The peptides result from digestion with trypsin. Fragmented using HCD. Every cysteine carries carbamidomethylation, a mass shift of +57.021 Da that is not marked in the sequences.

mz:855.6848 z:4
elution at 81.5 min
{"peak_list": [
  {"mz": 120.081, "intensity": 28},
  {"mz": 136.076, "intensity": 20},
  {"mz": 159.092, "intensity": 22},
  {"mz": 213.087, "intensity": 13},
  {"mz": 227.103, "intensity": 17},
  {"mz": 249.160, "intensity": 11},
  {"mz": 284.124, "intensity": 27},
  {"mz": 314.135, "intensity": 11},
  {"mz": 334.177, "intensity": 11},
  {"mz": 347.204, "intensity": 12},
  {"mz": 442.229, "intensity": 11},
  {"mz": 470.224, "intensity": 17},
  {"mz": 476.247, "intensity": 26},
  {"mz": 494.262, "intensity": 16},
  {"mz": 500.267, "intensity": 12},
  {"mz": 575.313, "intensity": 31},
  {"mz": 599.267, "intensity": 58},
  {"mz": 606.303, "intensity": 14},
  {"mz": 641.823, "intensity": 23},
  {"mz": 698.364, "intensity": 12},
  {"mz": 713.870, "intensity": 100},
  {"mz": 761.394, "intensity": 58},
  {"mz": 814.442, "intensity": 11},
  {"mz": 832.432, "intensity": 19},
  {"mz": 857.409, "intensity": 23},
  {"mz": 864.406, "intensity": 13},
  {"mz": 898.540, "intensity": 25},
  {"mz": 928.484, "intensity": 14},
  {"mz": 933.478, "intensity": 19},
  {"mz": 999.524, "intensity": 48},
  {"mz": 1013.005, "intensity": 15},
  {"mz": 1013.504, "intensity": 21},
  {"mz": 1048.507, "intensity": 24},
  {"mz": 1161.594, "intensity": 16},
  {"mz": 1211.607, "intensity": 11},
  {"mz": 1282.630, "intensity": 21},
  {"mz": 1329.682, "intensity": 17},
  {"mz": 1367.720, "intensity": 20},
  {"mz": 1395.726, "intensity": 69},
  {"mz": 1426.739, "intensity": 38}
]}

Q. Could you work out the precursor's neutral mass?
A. Evaluating 4 × (m/z − 1.00728) gives 3418.710 Da.

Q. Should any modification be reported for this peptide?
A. No.

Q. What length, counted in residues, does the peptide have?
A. Residue count: 32.

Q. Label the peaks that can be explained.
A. 159.092 [imm W], 213.087 [PD internal], 227.103 [PE internal], 284.124 [APD internal], 314.135 [PES internal], 347.204 [y3], 470.224 [PESGV internal], 476.247 [y4], 494.262 [PDAIP internal], 500.267 [b9++], 575.313 [y5], 599.267 [PESGVE internal], 606.303 [b11++], 641.823 [b12++], 698.364 [b13++], 713.870 [y13++], 761.394 [y6], 814.442 [b7], 832.432 [y7], 928.484 [b8], 933.478 [y8], 999.524 [b9], 1013.005 [y19++], 1013.504 [y19++ M+1], 1048.507 [y9], 1161.594 [y10], 1211.607 [b11], 1282.630 [b12], 1329.682 [y12], 1367.720 [a13], 1395.726 [b13], 1426.739 [y13]

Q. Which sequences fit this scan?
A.
- SSLRELQNAPDAIPESGVEPPALDTAWVEATR	very strong, 99%

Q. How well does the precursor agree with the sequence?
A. Calculation gives m/z 855.6824, hence an error of +2.8 ppm.

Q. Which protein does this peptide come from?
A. COP9 signalosome complex subunit 1 (GPS1, Q13098), residues 104 to 135.

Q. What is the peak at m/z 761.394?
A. The annotation at m/z 761.394 is y6, which stands for the last 6 residues (WVEATR), charge 1+.